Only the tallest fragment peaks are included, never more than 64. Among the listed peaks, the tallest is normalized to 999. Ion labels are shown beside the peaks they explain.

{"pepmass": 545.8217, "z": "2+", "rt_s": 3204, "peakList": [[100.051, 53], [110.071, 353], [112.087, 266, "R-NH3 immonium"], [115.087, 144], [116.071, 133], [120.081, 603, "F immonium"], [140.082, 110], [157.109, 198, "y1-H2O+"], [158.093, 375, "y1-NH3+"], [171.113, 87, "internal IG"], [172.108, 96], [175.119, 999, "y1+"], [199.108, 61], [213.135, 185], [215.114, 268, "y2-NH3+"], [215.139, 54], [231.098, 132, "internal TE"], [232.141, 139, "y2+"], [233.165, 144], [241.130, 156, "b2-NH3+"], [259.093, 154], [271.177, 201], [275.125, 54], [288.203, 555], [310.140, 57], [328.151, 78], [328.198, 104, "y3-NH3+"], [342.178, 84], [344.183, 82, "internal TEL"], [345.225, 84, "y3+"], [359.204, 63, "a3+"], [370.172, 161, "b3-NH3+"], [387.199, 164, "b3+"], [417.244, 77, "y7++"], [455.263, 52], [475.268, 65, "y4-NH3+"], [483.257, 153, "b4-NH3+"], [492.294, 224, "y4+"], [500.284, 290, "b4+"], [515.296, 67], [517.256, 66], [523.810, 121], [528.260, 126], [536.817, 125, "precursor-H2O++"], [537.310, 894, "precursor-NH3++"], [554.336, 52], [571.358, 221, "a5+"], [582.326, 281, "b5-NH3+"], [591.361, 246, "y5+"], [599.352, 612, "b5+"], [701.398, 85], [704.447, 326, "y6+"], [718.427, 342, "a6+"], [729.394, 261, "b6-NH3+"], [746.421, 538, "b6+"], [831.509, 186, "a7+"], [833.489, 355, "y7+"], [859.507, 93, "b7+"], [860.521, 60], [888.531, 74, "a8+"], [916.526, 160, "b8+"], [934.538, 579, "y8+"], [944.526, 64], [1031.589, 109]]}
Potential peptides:
1. RTELVFIGR (confidence 99%)
Modified residues: none; Molecular formula: C49H83N15O13; Theoretical neutral mass: 1089.6295 Da; Precursor mass error: -0.6 ppm; Explained intensity: 75%; Bonds covered: 8 of 8; Residues the ladder does not order: none

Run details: Sample: Haloferax volcanii. Recorded for this sample: material: cytoplasmic extract, nickel affinity eluate; extract: His6-tag co-affinity isolation, tryptic digest. enzyme=trypsin. How were the spectra acquired? On LTQ Orbitrap Velos, using HCD.